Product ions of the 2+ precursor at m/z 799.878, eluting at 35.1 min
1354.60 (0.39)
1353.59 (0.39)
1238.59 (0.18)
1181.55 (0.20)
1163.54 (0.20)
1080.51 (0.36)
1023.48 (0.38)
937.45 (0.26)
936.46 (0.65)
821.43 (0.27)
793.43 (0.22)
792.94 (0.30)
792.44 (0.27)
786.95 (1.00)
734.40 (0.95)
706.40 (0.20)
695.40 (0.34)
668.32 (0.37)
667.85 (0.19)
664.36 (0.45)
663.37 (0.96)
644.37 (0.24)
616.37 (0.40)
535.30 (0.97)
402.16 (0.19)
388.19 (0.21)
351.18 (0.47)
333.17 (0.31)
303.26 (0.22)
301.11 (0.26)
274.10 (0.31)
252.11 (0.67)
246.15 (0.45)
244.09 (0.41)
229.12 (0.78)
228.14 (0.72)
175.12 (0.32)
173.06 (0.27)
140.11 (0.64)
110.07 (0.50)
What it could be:
- HNVK[Propionyl]QASDSGTGDQV (fairly high, 90%)
Formula: C64H103N21O27
Calculated mass: 1597.7332 Da
Backbone bonds with an ion: 12 of 14
Assigned peaks: [(246.15, "y2"), (252.11, "b2"), (351.18, "b3"), (535.30, "b4"), (663.37, "b5"), (734.40, "b6"), (821.43, "b7"), (936.46, "b8"), (1023.48, "b9"), (1080.51, "b10"), (1181.55, "b11"), (1238.59, "b12"), (1353.59, "b13"), (228.14, "y2-H2O"), (229.12, "y2-NH3"), (333.17, "b3-H2O"), (1163.54, "b11-H2O"), (706.40, "a6"), (173.06, "internal GD"), (244.09, "internal DQ"), (274.10, "internal ASD"), (301.11, "internal GDQ"), (110.07, "imm H"), (1354.60, "b13 M+1")]

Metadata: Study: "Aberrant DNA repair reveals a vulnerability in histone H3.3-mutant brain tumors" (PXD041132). The sample was obtained from Homo sapiens. Recorded for this sample: strain: U2OS; material: cells (histone gel bands from total extract). Digestion enzyme: trypsin. MS instrument: Q Exactive HF | fragmentation: HCD.